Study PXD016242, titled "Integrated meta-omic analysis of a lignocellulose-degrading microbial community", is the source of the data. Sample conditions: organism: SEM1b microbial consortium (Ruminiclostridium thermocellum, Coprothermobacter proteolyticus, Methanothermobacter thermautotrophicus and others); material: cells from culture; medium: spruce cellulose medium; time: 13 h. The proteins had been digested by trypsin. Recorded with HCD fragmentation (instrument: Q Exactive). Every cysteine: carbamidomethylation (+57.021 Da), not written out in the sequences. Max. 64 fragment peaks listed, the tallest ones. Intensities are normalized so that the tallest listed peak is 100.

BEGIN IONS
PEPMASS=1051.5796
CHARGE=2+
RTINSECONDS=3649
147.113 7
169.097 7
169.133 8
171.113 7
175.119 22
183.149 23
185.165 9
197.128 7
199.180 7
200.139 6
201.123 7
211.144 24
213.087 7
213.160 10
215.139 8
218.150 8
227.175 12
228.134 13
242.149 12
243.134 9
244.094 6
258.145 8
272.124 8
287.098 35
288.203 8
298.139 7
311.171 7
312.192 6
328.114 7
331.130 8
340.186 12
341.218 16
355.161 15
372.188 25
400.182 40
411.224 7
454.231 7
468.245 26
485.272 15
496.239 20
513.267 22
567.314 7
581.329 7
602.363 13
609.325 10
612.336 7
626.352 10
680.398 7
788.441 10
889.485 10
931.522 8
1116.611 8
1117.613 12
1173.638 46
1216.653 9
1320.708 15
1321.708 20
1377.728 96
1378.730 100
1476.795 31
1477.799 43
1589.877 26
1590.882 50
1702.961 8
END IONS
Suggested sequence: GDNLILVGFGGGLTWGSAVIR
Posterior probability: 90%
Also possible: none found
Molecular formula: C96H152N26O27 | Calculated mass: 2101.1320 Da | Protein match: Beta-ketoacyl-[acyl-carrier-protein] synthase III (fabH, A3DDZ1) | Position in protein: 308-328 | Species: Acetivibrio thermocellus | Measured neutral mass: 2101.145 Da | Residues the ladder does not order: G1-N3, G11-L13, G16-V19
Identified fragments:
171.113	internal GL
175.119	y1
185.165	internal LV-CO
197.128	internal LT-H2O
199.180	internal LI-CO
200.139	internal NL-CO
213.160	internal LV
215.139	internal LT
227.175	internal LI
228.134	internal NL
258.145	internal SAV
287.098	b3
288.203	y2
341.218	internal NLI
372.188	a4
400.182	b4
485.272	a5
496.239	b5-NH3
513.267	b5
602.363	y6
609.325	b6-NH3
626.352	b6
788.441	y7
889.485	y8
1116.611	y11
1173.638	y12
1320.708	y13
1321.708	y13 iso1
1377.728	y14
1378.730	y14 iso1
1476.795	y15
1477.799	y15 iso1
1589.877	y16
1590.882	y16 iso1
1702.961	y17